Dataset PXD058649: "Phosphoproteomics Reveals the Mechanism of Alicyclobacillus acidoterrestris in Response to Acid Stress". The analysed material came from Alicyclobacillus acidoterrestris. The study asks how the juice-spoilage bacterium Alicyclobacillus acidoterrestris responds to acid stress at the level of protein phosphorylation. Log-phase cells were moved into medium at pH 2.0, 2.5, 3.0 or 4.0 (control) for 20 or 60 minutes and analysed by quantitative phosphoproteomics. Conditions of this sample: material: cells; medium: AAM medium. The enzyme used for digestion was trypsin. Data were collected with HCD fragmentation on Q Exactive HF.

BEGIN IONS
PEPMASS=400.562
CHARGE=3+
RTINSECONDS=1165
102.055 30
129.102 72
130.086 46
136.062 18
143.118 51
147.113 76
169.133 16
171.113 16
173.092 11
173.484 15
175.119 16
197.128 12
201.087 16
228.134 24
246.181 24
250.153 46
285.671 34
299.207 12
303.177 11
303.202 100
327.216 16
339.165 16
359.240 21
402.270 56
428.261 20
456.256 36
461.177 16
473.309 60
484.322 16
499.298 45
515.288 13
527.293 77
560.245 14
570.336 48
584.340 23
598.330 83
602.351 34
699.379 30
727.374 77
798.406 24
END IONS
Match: AVREAAEAVGVK
Certainty: 0.99
Next best: none
Formula: C51H90N16O17; Calculated monoisotopic mass: 1198.6670 Da; Intensity explained: 81%; Bond coverage: 10 of 11; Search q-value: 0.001; Protein match: Cell shape-determining protein MreB (mreB, T0BYW8); Species: Alicyclobacillus acidoterrestris; Order taken from the database: A1-V2
Assigned peaks:
147.113,y1
246.181,y2
303.202,y3
402.270,y4
473.309,y5
602.351,y6
515.288,y10^2
171.113,b2
327.216,b3
456.256,b4
527.293,b5
598.330,b6
727.374,b7
798.406,b8
129.102,y1-H2O
130.086,y1-NH3
584.340,y6-H2O
143.118,a2
428.261,a4
499.298,a5
570.336,a6
699.379,a7
173.092,int. EA-CO
201.087,int. EA
228.134,int. AVG
102.055,imm(E)